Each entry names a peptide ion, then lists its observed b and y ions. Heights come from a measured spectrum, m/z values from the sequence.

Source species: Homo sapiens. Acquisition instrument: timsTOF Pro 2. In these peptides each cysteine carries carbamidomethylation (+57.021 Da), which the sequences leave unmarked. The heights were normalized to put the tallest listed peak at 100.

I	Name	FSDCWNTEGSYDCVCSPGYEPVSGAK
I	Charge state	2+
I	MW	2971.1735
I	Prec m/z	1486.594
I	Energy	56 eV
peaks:
• (350.135,100) (b3)
• (362.203,66) (y4)
• (510.165,34) (b4)
• (558.325,75) (y6)
• (687.367,75) (y7)
• (696.245,46) (b5)
• (810.288,56) (b6)
• (907.452,46) (y9)
• (1004.505,21) (y10)
• (1040.378,58) (b8)
• (1091.537,29) (y11)
• (1350.636,22) (y13)
• (1462.522,37) (b12)
END

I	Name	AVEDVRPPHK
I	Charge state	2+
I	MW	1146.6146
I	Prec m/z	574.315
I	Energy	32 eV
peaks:
• (381.224,100) (y3)
• (415.182,36) (b4)
• (670.352,44) (b6)
• (733.447,31) (y6)
• (848.474,49) (y7)
• (977.516,35) (y8)
• (1001.516,55) (b9)
END

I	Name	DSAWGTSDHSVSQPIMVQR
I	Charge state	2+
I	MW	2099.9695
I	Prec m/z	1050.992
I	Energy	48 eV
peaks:
• (402.246,96) (y3)
• (533.286,100) (y4)
• (618.252,64) (b6)
• (743.423,85) (y6)
• (871.482,75) (y7)
• (957.370,69) (b9)
• (1044.402,41) (b10)
• (1143.470,48) (b11)
• (1358.561,43) (b13)
END

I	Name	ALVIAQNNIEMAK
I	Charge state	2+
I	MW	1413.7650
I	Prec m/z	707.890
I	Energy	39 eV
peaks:
• (284.197,48) (b3)
• (349.190,11) (y3)
• (397.281,18) (b4)
• (468.318,28) (b5)
• (478.233,28) (y4)
• (591.317,36) (y5)
• (705.360,56) (y6)
• (819.403,100) (y7)
• (947.461,15) (y8)
• (1018.499,45) (y9)
• (1066.589,33) (b10)
• (1131.583,36) (y10)
• (1230.651,16) (y11)
END

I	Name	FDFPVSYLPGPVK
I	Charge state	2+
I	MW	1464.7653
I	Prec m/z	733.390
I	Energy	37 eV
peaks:
• (343.234,36) (y3)
• (400.255,29) (y4)
• (410.171,15) (b3)
• (497.308,100) (y5)
• (507.224,19) (b4)
• (606.292,47) (b5)
• (610.392,34) (y6)
• (773.456,19) (y7)
• (856.388,23) (b7)
• (860.488,58) (y8)
• (959.556,18) (y9)
• (1056.609,34) (y10)
• (1203.677,8) (y11)
• (1318.704,18) (y12)
END